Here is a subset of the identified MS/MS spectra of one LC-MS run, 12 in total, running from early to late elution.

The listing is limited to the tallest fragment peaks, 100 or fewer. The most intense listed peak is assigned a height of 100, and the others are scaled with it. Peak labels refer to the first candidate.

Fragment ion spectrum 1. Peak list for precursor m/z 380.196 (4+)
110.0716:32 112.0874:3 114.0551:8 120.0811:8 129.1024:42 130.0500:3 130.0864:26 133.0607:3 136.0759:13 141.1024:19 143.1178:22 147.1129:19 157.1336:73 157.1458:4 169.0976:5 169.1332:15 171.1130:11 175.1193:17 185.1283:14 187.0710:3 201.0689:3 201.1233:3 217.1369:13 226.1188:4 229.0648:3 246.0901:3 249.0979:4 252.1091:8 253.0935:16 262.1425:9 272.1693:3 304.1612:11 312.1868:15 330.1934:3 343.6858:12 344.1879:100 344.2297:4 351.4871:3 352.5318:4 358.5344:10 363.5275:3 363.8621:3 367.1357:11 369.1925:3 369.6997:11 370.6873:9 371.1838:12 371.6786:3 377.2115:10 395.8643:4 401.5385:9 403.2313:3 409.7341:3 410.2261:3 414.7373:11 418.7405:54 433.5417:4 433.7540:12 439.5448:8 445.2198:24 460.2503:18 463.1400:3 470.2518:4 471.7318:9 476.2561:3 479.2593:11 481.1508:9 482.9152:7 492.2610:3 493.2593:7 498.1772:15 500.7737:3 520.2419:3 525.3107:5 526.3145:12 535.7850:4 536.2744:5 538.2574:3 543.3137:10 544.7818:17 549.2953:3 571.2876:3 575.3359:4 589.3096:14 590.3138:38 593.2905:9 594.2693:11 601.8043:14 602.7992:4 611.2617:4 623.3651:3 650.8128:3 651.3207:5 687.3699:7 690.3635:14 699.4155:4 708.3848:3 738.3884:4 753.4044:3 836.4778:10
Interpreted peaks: y1 +K (147.1129), y2 +D (262.1425), y5 +PLA (543.3137), y6 +R (699.4155), y7 +H (836.4778), y7++ (418.7405), y8++ +D (476.2561), y9++ +H (544.7818), y9+++ (363.5275), y10++ +N (601.8043), y10+++ (401.5385), y11+++ +M (445.2198), y12+++ +L (482.9152), b2 +AL (185.1283), b10+++ (395.8643), y1-H2O (129.1024), y1-NH3 (130.0864), y5-H2O (525.3107), y7-H2O++ (409.7341), y7-NH3++ (410.2261), y9-H2O++ (535.7850), y9-NH3++ (536.2744), a2 (157.1336), int NHD (367.1357), int MNHD (498.1772), Imm-H (110.0716), Imm-R-NH3 (112.0874), y9+++ isotope (363.8621)
Peptide: ALMNHDHRPLADK
Confidence: 99%

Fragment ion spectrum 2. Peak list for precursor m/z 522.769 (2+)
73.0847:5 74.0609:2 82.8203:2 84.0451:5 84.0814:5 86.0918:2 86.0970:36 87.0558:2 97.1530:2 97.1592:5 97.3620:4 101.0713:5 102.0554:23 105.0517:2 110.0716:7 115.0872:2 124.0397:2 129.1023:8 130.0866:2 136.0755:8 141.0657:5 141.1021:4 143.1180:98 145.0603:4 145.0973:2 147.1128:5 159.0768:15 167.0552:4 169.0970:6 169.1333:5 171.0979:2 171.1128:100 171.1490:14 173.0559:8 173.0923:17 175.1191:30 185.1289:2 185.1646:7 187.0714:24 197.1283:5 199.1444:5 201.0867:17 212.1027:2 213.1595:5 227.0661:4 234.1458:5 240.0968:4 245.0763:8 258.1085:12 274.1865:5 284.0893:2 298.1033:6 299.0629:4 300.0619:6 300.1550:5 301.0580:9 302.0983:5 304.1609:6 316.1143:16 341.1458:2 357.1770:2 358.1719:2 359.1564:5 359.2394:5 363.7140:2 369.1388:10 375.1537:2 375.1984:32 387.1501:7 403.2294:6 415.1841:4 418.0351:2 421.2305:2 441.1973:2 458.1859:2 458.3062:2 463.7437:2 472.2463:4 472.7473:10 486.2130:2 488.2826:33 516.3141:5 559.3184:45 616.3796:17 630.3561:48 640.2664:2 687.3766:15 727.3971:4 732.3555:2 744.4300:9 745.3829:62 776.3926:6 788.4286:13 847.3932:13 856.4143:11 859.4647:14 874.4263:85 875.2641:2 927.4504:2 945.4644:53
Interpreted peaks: y1 +R (175.1191), y2 +E (304.1609), y3 +A (375.1984), y4 +L (488.2826), y5 +A (559.3184), y6 +A (630.3561), y7 +D (745.3829), y8 +E (874.4263), y9 +A (945.4644), b2 +VA (171.1128), b3 +E (300.1550), b4 +D (415.1841), y3-NH3 (358.1719), y8-H2O (856.4143), y9-H2O (927.4504), a2 (143.1180), int AE-CO (173.0923), int AL (185.1289), int AE (201.0867), int ED-H2O (227.0661), int ED (245.0763), int AED-H2O (298.1033), int AED (316.1143), int AEDA (387.1501), Imm-E-H2O (84.0451), Imm-L/I (86.0970), Imm-E (102.0554)
Peptide: VAEDAALAER
Confidence: 99%
Another precursor seems to contribute: GEATGNLEVR [z=2] - b2 (187.0714), b3 (258.1085), y2 (274.1865), b4 (359.1564), y3 (403.2294), y4 (516.3141), y6 (687.3766), y7 (788.4286), y8 (859.4647)

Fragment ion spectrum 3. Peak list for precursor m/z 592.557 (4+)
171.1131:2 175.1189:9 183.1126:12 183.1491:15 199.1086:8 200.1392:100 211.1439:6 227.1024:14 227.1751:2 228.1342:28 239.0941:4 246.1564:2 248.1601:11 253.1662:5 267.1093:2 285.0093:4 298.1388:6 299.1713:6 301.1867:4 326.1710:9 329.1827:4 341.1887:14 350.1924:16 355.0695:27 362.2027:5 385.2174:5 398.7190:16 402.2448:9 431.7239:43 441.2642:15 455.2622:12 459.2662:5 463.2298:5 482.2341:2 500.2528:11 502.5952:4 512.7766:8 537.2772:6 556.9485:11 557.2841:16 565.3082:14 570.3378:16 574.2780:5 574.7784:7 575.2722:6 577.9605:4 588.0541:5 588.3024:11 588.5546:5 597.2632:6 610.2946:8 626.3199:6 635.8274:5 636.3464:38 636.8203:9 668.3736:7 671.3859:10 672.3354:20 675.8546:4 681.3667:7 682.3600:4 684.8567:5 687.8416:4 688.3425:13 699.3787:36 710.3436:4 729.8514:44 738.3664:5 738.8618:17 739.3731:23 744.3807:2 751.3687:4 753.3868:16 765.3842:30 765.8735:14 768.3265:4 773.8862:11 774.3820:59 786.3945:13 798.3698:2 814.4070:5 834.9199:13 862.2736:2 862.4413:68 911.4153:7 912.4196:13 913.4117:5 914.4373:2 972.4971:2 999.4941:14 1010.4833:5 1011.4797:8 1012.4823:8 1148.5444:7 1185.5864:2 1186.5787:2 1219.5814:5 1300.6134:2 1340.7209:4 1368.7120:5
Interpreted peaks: y1 +R (175.1189), y2 +A (246.1564), y4 +GV (402.2448), y5 +Y (565.3082), y6 +A (636.3464), y7 +E (765.3842), y8 +P (862.4413), y8++ (431.7239), y9 +H (999.4941), y9++ (500.2528), y12++ +SSV (636.8203), y13++ +A (672.3354), y14++ +D (729.8514), y15++ +L (786.3945), y16++ +P (834.9199), y16+++ (556.9485), b3 +IRD (385.2174), b5 +GK (570.3378), b6 +E (699.3787), b6++ (350.1924), b7++ +P (398.7190), b8++ +L (455.2622), b9++ +D (512.7766), b13 (1368.7120), b13++ (684.8567), b14++ +H (753.3868), b14+++ (502.5952), b16+++ +PE (577.9605), b2-NH3 (253.1662), b6-H2O (681.3667), b6-H2O++ (341.1887), b12-H2O++ (626.3199), b13-H2O++ (675.8546), b14-H2O++ (744.3807), a6 (671.3859), a13 (1340.7209), prec-H2O++++ (588.0541), prec-NH3++++ (588.3024), int VA (171.1131), int PL-CO (183.1491), int EP-CO (199.1086), int PL (211.1439), int EP (227.1024), int GVA (228.1342), int PEA (298.1388), int PLD (326.1710), int VHPE (463.2298), y16+++ isotope (557.2841), prec-NH3++++ isotope (588.5546)
Peptide: IRDGKEPLDASSVHPEAYGVAR
Confidence: 99%

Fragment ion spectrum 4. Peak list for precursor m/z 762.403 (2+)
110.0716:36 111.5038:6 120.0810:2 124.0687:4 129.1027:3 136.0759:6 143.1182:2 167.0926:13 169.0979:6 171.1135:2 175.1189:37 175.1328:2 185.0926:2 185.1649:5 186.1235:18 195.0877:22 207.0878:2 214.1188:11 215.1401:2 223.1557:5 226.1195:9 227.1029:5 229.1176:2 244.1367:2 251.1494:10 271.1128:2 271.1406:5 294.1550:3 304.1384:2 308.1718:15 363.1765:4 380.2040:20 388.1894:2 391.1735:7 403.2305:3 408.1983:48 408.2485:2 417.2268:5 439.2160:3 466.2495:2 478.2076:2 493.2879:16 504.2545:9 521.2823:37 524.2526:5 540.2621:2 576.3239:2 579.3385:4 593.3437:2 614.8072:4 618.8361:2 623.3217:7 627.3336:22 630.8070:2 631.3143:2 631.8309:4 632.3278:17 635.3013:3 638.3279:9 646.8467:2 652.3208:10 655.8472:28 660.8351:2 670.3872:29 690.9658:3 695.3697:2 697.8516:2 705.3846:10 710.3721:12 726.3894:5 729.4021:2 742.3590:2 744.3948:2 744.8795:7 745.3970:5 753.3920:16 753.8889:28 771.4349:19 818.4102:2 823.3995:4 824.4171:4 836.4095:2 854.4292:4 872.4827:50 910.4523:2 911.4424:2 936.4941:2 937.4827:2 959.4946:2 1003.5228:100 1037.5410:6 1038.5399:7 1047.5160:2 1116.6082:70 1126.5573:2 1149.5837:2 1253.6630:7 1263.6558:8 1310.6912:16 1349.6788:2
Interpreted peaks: y1 +R (175.1189), y3 +LD (403.2305), y6 +PAV (670.3872), y7 +T (771.4349), y8 +T (872.4827), y9 +M (1003.5228), y10 +L (1116.6082), y11 +H (1253.6630), y11++ (627.3336), y12 +G (1310.6912), y12++ (655.8472), y13++ +V (705.3846), b2 +NV (214.1188), b3 +G (271.1406), b4 +H (408.1983), b5 +L (521.2823), b6 +M (652.3208), b13 (1349.6788), y12-H2O++ (646.8467), b4-NH3 (391.1735), b5-NH3 (504.2545), b6-NH3 (635.3013), b8-H2O (836.4095), a2 (186.1235), a4 (380.2040), a5 (493.2879), prec-H2O++ (753.3920), prec-NH3++ (753.8889), int AV-CO (143.1182), int GH-CO (167.0926), int PA (169.0979), int AV (171.1135), int GH (195.0877), int HL-CO (223.1557), int LD (229.1176), int HL (251.1494), int VGH (294.1550), int GHL (308.1718), Imm-H (110.0716)
Peptide: NVGHLMTTPAVLDR
Confidence: 99%
Another precursor seems to contribute: AGMPQTLEDLGPHR [z=2] - y4 (466.2495), y5 (579.3385), y7 (823.3995), y8 (936.4941), y9 (1037.5410)

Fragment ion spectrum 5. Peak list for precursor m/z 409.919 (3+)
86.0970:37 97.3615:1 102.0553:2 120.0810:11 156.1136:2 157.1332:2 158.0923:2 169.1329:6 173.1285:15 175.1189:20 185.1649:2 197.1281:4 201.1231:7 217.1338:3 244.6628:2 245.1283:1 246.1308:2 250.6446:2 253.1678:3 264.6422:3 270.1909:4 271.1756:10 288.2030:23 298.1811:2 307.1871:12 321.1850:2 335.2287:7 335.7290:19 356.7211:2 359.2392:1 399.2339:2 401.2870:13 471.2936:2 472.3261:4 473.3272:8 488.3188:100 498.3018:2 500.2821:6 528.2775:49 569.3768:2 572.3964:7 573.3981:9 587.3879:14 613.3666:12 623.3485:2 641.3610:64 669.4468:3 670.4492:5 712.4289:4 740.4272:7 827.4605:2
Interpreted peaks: y1 +R (175.1189), y2 +L (288.2030), y3 +I (401.2870), y4 +S (488.3188), y4++ (244.6628), y5 +V (587.3879), b2 +LR (270.1909), b3 +E (399.2339), b4 +E (528.2775), b4++ (264.6422), b5 +L (641.3610), b5++ (321.1850), b6 +V (740.4272), b7 +S (827.4605), y1-NH3 (158.0923), y2-NH3 (271.1756), y4-NH3 (471.2936), y5-H2O (569.3768), b2-NH3 (253.1678), b5-H2O (623.3485), a4 (500.2821), a5 (613.3666), int SI-CO (173.1285), int SI (201.1231), Imm-L/I (86.0970), Imm-E (102.0553)
Peptide: LREELVSILR
Confidence: 99%

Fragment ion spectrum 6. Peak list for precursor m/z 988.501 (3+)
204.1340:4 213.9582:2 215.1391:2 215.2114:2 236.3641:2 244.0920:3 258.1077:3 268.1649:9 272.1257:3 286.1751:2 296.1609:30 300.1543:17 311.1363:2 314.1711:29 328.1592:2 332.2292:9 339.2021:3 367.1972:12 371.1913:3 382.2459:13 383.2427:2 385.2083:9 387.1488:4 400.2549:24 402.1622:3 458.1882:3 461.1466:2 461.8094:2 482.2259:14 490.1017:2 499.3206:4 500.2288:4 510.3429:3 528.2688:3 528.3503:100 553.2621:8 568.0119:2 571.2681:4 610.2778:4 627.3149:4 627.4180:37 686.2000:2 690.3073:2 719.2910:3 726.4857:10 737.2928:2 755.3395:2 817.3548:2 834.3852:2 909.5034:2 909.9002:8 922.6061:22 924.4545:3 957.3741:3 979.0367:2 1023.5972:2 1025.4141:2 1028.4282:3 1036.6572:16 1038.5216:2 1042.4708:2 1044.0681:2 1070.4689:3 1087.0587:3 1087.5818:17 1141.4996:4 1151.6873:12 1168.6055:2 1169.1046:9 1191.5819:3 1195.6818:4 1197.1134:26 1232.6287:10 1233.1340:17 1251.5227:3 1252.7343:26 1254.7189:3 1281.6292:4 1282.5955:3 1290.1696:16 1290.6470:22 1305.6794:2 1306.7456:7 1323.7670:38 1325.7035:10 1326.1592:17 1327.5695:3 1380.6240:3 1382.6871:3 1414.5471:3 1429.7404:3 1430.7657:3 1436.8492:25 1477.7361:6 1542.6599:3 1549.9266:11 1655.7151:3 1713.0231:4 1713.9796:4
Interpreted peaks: y3 +GKK (332.2292), y5 +PV (528.3503), y6 +V (627.4180), y7 +V (726.4857), y9 +PV (922.6061), y9++ (461.8094), y10 +N (1036.6572), y11 +D (1151.6873), y12 +T (1252.7343), y13 +A (1323.7670), y14 +L (1436.8492), y15 +L (1549.9266), y16 +Y (1713.0231), y18++ +DE (979.0367), y20++ +SE (1087.0587), y21++ +Y (1168.6055), y22++ +G (1197.1134), y23++ +A (1232.6287), y24++ +D (1290.1696), b3 +EAL (314.1711), b4 +A (385.2083), b5 +D (500.2288), b6 +A (571.2681), b12 (1251.5227), b13 +Y (1414.5471), y13-NH3 (1306.7456), y24-NH3++ (1281.6292), b3-H2O (296.1609), b4-H2O (367.1972), b5-H2O (482.2259), b6-H2O (553.2621), b7-H2O (610.2778), a3 (286.1751), int DAG (244.0920), int ADA (258.1077), int LAD (300.1543), int ALAD (371.1913), int PVGK (382.2459), int ATDN (402.1622), y23++ isotope (1233.1340)
Peptide: EALADAGYSEDEYLLATDNPVVVPVGKK
Confidence: 99%

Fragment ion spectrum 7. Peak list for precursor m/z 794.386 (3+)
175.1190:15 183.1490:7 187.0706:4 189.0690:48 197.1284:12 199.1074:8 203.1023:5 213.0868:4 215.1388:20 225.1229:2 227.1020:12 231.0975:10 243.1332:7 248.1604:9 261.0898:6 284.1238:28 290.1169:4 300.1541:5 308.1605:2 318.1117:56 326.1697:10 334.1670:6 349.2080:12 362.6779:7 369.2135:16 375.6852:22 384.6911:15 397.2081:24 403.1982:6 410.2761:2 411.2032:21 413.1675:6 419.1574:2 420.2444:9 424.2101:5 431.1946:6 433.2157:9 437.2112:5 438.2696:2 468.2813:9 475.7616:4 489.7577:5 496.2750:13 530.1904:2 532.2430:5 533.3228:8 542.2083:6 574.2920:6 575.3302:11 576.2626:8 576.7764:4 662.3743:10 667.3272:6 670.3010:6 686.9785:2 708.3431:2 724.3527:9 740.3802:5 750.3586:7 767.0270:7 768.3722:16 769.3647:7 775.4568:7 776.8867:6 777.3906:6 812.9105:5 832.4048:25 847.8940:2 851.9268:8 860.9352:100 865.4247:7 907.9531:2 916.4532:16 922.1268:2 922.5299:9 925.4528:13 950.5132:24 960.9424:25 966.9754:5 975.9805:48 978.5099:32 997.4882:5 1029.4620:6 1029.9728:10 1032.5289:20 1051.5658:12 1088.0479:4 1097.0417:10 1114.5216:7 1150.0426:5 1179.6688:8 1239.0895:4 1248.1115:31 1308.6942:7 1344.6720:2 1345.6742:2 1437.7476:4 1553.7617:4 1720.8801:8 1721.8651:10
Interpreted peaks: y2 +TK (248.1604), y3 +T (349.2080), y4 +A (420.2444), y5 +L (533.3228), y6 +E (662.3743), y7 +I (775.4568), y8 +F (922.5299), y9 +E (1051.5658), y10 +K (1179.6688), y11 +E (1308.6942), y12 +E (1437.7476), y13++ +D (776.8867), y15 +PA (1720.8801), y15++ (860.9352), y16++ +E (925.4528), y17++ +T (975.9805), y18++ +I (1032.5289), y19++ +E (1097.0417), b2 +GM (189.0690), b3 +E (318.1117), b4 +I (431.1946), b5 +T (532.2430), y13-NH3++ (768.3722), y15-H2O++ (851.9268), y16-H2O++ (916.4532), y17-H2O++ (966.9754), y19-H2O++ (1088.0479), a3 (290.1169), a4 (403.1982), int AD (187.0706), int IT-H2O (197.1284), int EP-CO (199.1074), int TT (203.1023), int TE-H2O (213.0868), int IT (215.1388), int EI-H2O (225.1229), int EP (227.1020), int TE (231.0975), int EI (243.1332), int ME (261.0898), int PAD (284.1238), int EPAD (413.1675), int PADEE (542.2083), int PADEEK (670.3010), y13++ isotope (777.3906)
Peptide: GMEITEPADEEKEFIELATTK
Confidence: 99%

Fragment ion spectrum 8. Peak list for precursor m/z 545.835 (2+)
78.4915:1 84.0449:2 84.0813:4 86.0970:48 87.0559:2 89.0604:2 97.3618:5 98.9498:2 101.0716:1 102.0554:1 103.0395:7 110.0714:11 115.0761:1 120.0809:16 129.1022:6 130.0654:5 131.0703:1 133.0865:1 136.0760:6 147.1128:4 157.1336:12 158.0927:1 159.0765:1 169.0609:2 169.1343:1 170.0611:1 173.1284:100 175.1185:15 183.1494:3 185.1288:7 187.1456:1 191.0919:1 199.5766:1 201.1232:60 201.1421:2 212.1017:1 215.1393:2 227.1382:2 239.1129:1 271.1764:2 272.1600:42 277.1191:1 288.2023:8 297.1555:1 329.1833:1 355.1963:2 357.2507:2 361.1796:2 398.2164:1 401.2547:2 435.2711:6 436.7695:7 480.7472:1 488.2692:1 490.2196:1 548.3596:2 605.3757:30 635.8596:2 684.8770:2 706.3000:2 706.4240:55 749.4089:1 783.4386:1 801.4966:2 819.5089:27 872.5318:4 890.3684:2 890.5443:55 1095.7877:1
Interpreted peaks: y1 +R (175.1185), y2 +I (288.2023), y3 +F (435.2711), y4 +L (548.3596), y5 +G (605.3757), y6 +T (706.4240), y7 +L (819.5089), y8 +A (890.5443), b2 +SL (201.1232), b3 +A (272.1600), y1-NH3 (158.0927), y2-NH3 (271.1764), y7-H2O (801.4966), y7-H2O++ (401.2547), y8-H2O (872.5318), y8-H2O++ (436.7695), a2 (173.1284), int LA-CO (157.1336), int TG (159.0765), int LA (185.1288), int LT-CO (187.1456), int LT (215.1393), Imm-L/I (86.0970), Imm-F (120.0809)
Peptide: SLALTGLFIR
Confidence: 99%

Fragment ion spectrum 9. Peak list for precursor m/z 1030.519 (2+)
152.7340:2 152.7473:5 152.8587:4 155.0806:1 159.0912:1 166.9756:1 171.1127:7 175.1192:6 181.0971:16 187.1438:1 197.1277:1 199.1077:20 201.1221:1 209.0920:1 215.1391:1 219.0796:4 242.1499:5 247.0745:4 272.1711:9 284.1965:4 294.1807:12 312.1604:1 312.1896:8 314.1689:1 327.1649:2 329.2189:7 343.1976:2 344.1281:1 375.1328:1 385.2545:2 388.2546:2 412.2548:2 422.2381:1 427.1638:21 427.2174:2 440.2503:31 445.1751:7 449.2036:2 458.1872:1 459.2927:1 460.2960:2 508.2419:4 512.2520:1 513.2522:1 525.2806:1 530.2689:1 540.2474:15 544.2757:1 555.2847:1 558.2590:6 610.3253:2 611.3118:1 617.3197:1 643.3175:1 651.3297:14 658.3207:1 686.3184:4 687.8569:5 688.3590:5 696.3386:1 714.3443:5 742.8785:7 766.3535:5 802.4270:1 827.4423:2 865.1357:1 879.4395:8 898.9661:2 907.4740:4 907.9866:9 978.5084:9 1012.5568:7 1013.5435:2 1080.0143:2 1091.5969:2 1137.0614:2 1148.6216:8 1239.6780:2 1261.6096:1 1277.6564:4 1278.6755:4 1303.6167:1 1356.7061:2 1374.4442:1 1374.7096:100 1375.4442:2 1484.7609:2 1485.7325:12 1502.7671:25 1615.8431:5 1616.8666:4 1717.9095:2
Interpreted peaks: y1 +R (175.1192), y2 +P (272.1711), y3 +L (385.2545), y5 +CY (651.3297), y6 +D (766.3535), y7 +I (879.4395), y8 +V (978.5084), y9 +L (1091.5969), y10 +G (1148.6216), y11 +E (1277.6564), y12 +P (1374.7096), y12++ (687.8569), y13 +Q (1502.7671), y14 +I (1615.8431), y16++ +PT (907.4740), b2 +DM (247.0745), b3 +P (344.1281), b4 +T (445.1751), b5 +I (558.2590), b6 +Q (686.3184), y12-H2O (1356.7061), y13-H2O (1484.7609), y13-NH3 (1485.7325), y13-H2O++ (742.8785), y16-NH3++ (898.9661), b4-H2O (427.1638), b5-H2O (540.2474), a2 (219.0796), a6 (658.3207), int GL (171.1127), int PT-H2O (181.0971), int TI-CO (187.1438), int TI-H2O (197.1277), int PT (199.1077), int TI (215.1391), int IQ (242.1499), int PTI-H2O (294.1807), int PTI (312.1896), int TIQ (343.1976), int PTIQ (440.2503), y12++ isotope (688.3590)
Peptide: DMPTIQPEGLVIDCYLPR
Confidence: 90%

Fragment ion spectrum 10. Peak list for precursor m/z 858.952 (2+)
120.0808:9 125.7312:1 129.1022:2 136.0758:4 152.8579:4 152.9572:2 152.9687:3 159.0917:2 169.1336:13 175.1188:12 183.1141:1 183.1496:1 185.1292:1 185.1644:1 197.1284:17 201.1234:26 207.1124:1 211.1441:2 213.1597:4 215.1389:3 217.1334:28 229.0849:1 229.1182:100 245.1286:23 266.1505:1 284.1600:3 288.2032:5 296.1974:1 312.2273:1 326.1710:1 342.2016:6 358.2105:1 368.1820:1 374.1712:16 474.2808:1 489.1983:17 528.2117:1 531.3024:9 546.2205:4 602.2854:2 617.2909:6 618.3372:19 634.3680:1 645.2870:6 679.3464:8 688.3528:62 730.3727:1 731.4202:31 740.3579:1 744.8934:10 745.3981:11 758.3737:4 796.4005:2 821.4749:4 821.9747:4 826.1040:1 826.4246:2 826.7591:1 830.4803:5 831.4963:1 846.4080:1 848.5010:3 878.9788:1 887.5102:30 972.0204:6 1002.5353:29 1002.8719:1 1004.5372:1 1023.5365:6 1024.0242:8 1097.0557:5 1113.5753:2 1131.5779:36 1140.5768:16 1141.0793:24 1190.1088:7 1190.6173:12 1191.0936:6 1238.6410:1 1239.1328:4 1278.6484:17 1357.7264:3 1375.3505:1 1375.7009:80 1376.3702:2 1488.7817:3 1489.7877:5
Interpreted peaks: y1 +R (175.1188), y2 +L (288.2032), y3 +W (474.2808), y4 +G (531.3024), y5 +S (618.3372), y6 +L (731.4202), y7 +V (830.4803), y8 +G (887.5102), y9 +D (1002.5353), y10 +E (1131.5779), y11 +F (1278.6484), y12 +P (1375.7009), y12++ (688.3528), y13 +I (1488.7817), y13++ (744.8934), b2 +VE (229.1182), b3 +I (342.2016), y10-H2O (1113.5753), y12-H2O++ (679.3464), a2 (201.1234), int IP-CO (183.1496), int VL-CO (185.1644), int IP (211.1441), int VL (213.1597), int PF-CO (217.1334), int PF (245.1286), int IPF (358.2105), int PFE (374.1712), int PFED (489.1983), int PFEDG (546.2205), int PFEDGV (645.2870), Imm-F (120.0808), Imm-W (159.0917), y13++ isotope (745.3981), y13 isotope (1489.7877)
Peptide: VEIPFEDGVLSGWLR
Confidence: 99%

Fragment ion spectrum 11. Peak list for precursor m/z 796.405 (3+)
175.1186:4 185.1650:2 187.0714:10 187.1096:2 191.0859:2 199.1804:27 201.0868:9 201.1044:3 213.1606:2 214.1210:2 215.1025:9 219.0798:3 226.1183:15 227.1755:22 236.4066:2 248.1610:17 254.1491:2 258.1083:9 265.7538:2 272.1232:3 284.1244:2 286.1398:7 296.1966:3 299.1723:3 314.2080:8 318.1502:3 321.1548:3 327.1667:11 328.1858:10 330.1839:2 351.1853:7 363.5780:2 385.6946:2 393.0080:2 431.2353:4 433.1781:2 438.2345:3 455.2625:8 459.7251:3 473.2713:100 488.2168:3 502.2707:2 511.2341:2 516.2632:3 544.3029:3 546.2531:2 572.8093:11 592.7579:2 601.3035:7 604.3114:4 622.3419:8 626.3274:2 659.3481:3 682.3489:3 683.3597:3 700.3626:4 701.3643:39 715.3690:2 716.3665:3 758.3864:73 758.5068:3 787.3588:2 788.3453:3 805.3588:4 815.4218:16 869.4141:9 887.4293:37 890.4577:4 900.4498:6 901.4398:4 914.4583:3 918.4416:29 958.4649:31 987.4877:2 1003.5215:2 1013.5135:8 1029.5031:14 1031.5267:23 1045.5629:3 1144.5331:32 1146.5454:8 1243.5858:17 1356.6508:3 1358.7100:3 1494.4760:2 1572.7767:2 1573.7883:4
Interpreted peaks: y2 +TK (248.1610), y4 +PQ (473.2713), y5 +M (604.3114), y6 +P (701.3643), y6++ (351.1853), y7 +G (758.3864), y8 +E (887.4293), y9 +A (958.4649), y10 +A (1029.5031), y11 +D (1144.5331), y15 (1572.7767), b2 +IL (227.1755), b3 +S (314.2080), b6 +MVD (659.3481), b7 +G (716.3665), b9 +VC (918.4416), b10 +L (1031.5267), b13 +LVD (1358.7100), y4-H2O (455.2625), y6-H2O (683.3597), y8-H2O (869.4141), b3-H2O (296.1966), b10-H2O (1013.5135), a2 (199.1804), int LV-CO (185.1650), int DA (187.0714), int VD-CO (187.1096), int SM-CO (191.0859), int AE (201.0868), int LV (213.1606), int VD (215.1025), int SM (219.0798), int PQ (226.1183), int DAA (258.1083), int VDG (272.1232), int EGP (284.1244), int VDA (286.1398), int SMV (318.1502), int PQT (327.1667), int LVD (328.1858), int CLL (330.1839), int LSMV (431.2353), int SMVD (433.1781), y15 isotope (1573.7883)
Peptide: ILSMVDGVCLLVDAAEGPMPQTK
Confidence: 90%

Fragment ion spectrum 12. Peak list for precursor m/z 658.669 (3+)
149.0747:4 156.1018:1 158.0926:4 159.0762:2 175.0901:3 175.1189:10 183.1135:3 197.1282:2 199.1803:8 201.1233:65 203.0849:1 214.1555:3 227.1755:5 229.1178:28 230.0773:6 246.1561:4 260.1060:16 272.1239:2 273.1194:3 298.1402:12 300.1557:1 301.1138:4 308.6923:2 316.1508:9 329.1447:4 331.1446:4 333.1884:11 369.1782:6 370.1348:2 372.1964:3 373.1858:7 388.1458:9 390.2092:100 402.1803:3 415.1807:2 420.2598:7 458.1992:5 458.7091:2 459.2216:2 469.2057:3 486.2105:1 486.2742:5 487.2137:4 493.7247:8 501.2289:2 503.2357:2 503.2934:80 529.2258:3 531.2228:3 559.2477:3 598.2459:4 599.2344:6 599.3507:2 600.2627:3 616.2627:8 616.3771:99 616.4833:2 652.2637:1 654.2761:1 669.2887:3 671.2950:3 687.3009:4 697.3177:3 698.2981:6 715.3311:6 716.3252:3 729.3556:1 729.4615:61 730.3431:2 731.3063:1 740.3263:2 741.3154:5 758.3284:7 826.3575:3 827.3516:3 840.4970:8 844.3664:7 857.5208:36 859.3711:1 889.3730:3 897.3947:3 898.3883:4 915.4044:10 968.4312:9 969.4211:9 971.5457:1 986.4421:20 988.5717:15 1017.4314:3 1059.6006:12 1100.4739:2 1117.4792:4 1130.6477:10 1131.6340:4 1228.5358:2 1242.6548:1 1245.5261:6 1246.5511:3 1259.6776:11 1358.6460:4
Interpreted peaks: y1 +R (175.1189), y2 +A (246.1561), y3 +S (333.1884), y4 +G (390.2092), y5 +L (503.2934), y6 +I (616.3771), y6++ (308.6923), y7 +I (729.4615), y8 +Q (857.5208), y10 +AM (1059.6006), y12 +EA (1259.6776), b2 +DL (229.1178), b3 +S (316.1508), b5 +AN (501.2289), b6 +D (616.2627), b7 +V (715.3311), b8 +E (844.3664), b9 +A (915.4044), b10 +A (986.4421), b11 +M (1117.4792), y1-NH3 (158.0926), y4-H2O (372.1964), y4-NH3 (373.1858), y6-NH3 (599.3507), y8-NH3 (840.4970), y8-H2O++ (420.2598), y12-NH3 (1242.6548), b3-H2O (298.1402), b4-H2O (369.1782), b6-H2O (598.2459), b6-NH3 (599.2344), b7-H2O (697.3177), b7-NH3 (698.2981), b8-H2O (826.3575), b9-H2O (897.3947), b10-H2O (968.4312), b10-NH3 (969.4211), a2 (201.1233), int SA (159.0762), int AM-CO (175.0901), int II-CO (199.1803), int AM (203.0849), int II (227.1755), int ND (230.0773), int MQ (260.1060), int EAA (272.1239), int SAN (273.1194), int VEA (300.1557), int AND (301.1138), int NDV (329.1447), int AMQ (331.1446), int SAND (388.1458), int AAMQ (402.1803), int DVEA (415.1807), int MQII (486.2742)
Peptide: DLSANDVEAAMQIILGSAR
Confidence: 99%

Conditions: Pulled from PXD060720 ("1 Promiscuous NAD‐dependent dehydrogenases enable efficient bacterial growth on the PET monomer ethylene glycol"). The sample was taken from Paracoccus denitrificans SD1. Experimental condition: material: cells. Proteolysis: trypsin. Instrument: Orbitrap Exploris 480 (fragmentation by HCD).